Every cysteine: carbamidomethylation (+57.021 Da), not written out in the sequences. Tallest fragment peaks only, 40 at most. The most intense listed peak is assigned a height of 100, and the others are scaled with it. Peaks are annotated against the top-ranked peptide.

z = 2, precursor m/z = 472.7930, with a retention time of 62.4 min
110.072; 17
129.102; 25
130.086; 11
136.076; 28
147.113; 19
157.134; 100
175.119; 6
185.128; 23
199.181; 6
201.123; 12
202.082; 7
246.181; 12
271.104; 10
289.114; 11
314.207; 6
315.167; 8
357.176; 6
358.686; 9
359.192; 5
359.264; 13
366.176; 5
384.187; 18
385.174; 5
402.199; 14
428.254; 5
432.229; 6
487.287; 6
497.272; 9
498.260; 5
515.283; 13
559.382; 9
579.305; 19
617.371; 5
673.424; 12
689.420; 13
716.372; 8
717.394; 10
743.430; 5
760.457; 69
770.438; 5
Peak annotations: 147.113 y1+ +K; 246.181 y2+ +V; 359.264 y3+ +L; 559.382 y5+ +SL; 673.424 y6+ +N; 760.457 y7+ +S; 185.128 b2+ +AL; 129.102 y1-H2O+; 130.086 y1-NH3+; 743.430 y7-NH3+; 157.134 a2+; 201.123 int(LS); 202.082 int(SN); 271.104 int(SNS-H2O); 289.114 int(SNS); 314.207 int(SLL); 315.167 int(LSN); 402.199 int(LSNS); 428.254 int(NSLL)
Shortlist:
1) ALSNSLLVK, probability 99%
Modifications: none; Elemental formula: C42H77N11O13; Calculated monoisotopic mass: 943.5702 Da; Precursor error: +1.3 ppm; Protein: Arginine biosynthesis bifunctional protein ArgJ (argJ, A0AAI8QI19); Protein positions: 299-307; Residues the ladder does not order: A1-L2, S5-L6

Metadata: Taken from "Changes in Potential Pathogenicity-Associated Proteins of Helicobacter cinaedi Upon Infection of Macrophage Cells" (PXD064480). The biological source of the sample is Helicobacter cinaedi CCUG 18818 = ATCC BAA-847. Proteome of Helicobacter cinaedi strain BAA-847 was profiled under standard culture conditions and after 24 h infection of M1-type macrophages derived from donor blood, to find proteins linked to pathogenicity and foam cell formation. Sample conditions: strain: ATCC BAA-847. Digest: trypsin. Analysis was carried out on Q Exactive HF.